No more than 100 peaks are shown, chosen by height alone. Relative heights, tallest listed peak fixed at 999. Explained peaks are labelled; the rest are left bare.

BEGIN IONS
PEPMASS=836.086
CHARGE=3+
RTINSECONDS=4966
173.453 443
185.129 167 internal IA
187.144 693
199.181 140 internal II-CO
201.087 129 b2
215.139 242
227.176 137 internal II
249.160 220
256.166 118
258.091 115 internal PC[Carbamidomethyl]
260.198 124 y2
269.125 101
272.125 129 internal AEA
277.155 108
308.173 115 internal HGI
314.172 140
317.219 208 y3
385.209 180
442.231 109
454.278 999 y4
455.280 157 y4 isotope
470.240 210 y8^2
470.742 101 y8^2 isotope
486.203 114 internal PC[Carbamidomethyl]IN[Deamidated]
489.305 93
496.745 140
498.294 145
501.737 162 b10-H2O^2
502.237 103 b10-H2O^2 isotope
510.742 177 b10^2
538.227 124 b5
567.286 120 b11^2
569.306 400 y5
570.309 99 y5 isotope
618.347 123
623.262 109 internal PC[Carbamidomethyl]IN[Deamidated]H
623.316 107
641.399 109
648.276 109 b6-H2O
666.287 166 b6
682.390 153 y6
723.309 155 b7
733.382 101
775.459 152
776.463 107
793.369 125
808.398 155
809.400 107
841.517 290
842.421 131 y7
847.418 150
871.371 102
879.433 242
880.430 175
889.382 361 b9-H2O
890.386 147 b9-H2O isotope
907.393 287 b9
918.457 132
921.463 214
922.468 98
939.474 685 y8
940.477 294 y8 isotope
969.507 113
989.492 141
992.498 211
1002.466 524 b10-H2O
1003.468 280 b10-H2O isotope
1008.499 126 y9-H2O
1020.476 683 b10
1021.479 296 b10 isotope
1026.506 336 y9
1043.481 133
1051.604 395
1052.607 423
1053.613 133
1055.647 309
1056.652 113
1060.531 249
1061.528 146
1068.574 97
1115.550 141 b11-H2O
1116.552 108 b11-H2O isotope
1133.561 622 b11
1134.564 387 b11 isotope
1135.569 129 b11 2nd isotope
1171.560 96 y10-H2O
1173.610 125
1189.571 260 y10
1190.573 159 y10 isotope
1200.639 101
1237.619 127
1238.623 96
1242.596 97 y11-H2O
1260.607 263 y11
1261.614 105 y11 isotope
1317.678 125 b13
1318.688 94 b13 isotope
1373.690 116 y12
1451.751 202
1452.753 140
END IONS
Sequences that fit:
1) EAEAHQGPSIIIAYSPC[Carbamidomethyl]IN[Deamidated]HGIK: secure, 99%
PTMs: carbamidomethylation on C17 and deamidation on N19 | Theoretical neutral mass: 2505.2322 Da | Matched intensity: 58% | Bonds covered: 17 of 22 | Measured neutral mass: 2505.236 Da

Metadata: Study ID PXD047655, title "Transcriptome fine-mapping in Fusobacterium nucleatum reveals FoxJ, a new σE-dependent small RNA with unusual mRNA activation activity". Sample from Fusobacterium nucleatum subsp. nucleatum ATCC 23726. Sample conditions: strain: ATCC 23726; material: cells; genome: NZ_CP028109.1. Proteolysis was carried out with trypsin. Mass spectrometer: Orbitrap Fusion. Fragmentation method: HCD.